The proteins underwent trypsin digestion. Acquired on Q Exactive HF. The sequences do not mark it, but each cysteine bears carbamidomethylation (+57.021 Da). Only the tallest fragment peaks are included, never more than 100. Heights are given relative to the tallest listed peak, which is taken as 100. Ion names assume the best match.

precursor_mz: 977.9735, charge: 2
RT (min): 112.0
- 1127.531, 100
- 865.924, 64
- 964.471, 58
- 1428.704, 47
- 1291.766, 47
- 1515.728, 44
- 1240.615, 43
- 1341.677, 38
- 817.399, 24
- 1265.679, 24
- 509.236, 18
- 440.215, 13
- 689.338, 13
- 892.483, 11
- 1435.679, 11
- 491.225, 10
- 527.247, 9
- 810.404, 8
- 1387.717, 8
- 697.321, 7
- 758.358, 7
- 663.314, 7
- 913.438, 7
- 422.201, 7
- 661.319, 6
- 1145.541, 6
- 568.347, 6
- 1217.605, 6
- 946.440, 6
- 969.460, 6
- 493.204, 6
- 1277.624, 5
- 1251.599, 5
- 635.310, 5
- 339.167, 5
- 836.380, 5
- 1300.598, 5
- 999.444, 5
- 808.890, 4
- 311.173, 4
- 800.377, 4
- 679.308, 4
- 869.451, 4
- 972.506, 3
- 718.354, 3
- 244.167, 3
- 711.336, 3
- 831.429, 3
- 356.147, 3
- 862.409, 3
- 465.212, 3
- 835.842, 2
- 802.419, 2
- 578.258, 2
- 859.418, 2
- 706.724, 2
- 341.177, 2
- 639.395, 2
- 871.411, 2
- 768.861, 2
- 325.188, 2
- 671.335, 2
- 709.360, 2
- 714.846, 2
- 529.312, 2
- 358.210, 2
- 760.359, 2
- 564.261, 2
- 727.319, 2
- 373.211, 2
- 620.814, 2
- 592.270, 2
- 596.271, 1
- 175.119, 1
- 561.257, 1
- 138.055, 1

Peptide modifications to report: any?
Yes, modified as follows: cyclisation to pyroglutamate on the N-terminus.

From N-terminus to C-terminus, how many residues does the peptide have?
Residues: 16.

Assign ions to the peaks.
y8 = 1127.531; y7 = 964.471; y11 = 1428.704; y12 = 1515.728; y9 = 1240.615; y10 = 1341.677; y6 = 817.399; b5-18 = 509.236; b4 = 440.215; y5 = 689.338; b5 = 527.247; b8-18 = 810.404; b7-18 = 697.321; y12^2 = 758.358; y15-18^2 = 913.438; b4-18 = 422.201; y7-18 = 946.440; prec-17^2 = 969.460; b3 = 339.167; y13^2 = 808.890; a3 = 311.173; y6-17 = 800.377; y10^2 = 671.335; y11^2 = 714.846; y4 = 529.312; y8^2 = 564.261; y3 = 373.211; y9^2 = 620.814; internal-FQCR = 592.270; b6-18 = 596.271

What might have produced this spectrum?
1. [Gln->pyro-Glu]-QNLTSSTLYFQCRPEK | almost certain
Further peaks fit a co-eluting peptide: VAPEEHPVLLTEAPLNPK, charge 2, m/z 977.54; its peaks: y2 = 244.167; y3 = 358.210; y5 = 568.347; b6 = 663.314; b7 = 760.359; y12 = 1291.766